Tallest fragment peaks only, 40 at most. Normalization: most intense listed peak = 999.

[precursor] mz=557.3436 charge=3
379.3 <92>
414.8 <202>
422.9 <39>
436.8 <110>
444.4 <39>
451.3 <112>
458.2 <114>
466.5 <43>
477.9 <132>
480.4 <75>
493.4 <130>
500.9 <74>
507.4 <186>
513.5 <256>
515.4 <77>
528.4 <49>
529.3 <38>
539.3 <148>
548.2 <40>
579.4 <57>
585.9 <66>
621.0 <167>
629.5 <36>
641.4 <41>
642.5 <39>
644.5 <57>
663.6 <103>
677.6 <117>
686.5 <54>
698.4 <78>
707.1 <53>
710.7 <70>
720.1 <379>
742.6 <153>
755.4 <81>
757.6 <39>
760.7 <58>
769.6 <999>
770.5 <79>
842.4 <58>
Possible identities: {"[TMTpro]-LIILASGGPQALVN": "90%"}
Modified residues: a TMTpro tag on the N-terminus | Formula: C70[13C]7H133N17[15N]2O21 | Calculated monoisotopic mass: 1669.0099 Da | Precursor mass error: -0.6 ppm | Matched intensity: 43% | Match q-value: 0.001 | Protein match: Catenin beta-1 (CTNNB1, P35222) | Residues: 313-326 | Observed mass: 1669.009 Da | Termini: one end was not made by the enzyme
Fragment ions:
477.9 b7-H2O^2
515.4 b8^2
641.4 y6
644.5 b3
663.6 b11^2
698.4 y7
720.1 b12^2
755.4 y8
757.6 b4
769.6 b13^2
842.4 y9

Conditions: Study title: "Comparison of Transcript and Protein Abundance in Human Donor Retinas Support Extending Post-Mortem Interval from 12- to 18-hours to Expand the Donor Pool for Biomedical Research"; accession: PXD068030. The sample derives from Homo sapiens. Sample conditions: material: retina (macular punch inferior to fovea); mixed in multiplex: post-mortem interval 12 h and 18 h, 7 donors; fraction: high pH fraction 33% acetonitrile. Cleavage enzyme: trypsin. Setup: Orbitrap Eclipse, CID. Fragment tolerance: 0.5 m/z.